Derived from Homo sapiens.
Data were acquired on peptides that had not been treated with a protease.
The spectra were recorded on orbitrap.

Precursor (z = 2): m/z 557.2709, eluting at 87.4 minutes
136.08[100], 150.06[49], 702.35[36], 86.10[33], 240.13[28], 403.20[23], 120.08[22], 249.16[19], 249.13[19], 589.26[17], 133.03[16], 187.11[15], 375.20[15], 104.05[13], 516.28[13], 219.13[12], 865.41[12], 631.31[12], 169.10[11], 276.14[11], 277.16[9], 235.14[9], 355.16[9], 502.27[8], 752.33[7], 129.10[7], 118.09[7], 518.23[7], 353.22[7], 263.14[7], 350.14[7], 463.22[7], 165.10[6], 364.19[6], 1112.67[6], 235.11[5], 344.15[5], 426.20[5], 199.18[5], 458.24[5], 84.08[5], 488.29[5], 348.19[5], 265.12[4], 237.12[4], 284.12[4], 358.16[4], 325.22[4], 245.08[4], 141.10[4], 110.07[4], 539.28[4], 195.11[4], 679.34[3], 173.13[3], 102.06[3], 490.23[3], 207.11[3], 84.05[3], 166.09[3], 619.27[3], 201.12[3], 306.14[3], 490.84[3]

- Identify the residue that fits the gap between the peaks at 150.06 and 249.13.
  The gap comes to 99.07. The residue that fits is valine (V), residue mass 99.07.

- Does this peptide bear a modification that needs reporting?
  No reportable modification.

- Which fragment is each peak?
  150.06 = y1; 249.13 = y2; 277.16 = b2; 348.19 = b3; 463.22 = b4; 631.31 = b6; 702.35 = b7; 865.41 = b8; 249.16 = a2; 141.10 = int. PA-CO; 169.10 = int. PA; 207.11 = int. YA-CO; 235.11 = int. YA; 235.14 = int. YV-CO; 240.13 = int. PAA; 263.14 = int. YV; 284.12 = int. ADP; 306.14 = int. AAY; 350.14 = int. YAD; 355.16 = int. ADPA; 403.20 = int. PAAY; 502.27 = int. PAAYV; 86.10 = imm. L/I; 104.05 = imm. M; 136.08 = imm. Y

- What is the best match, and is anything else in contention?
  1) IYADPAAYVM, probability 0.99

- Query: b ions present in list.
  b2, b3, b4, b6, b7 and b8.

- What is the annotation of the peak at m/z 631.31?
  The peak at m/z 631.31 is assigned to b6, which represents the first 6 residues (IYADPA), charge 1+.